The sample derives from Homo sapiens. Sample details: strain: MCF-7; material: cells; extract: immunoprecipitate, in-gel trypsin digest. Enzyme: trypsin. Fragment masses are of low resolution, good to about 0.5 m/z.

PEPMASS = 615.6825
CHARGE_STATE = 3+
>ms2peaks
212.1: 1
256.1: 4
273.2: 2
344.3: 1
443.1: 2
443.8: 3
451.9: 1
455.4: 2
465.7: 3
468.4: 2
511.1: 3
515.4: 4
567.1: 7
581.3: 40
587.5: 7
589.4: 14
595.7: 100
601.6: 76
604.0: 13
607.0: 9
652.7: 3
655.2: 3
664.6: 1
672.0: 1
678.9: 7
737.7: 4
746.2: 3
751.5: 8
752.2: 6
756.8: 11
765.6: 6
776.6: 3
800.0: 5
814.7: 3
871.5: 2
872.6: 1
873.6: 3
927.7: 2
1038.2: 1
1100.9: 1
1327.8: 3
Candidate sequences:
1. [Acetyl]-EAEKTALSTIAVATAKAK - very low
Peak annotations: y6 589.4 | y12++ 587.5 | y15++ +KTA 737.7 | b5 601.6 | b13 1327.8 | b16++ +TAK 814.7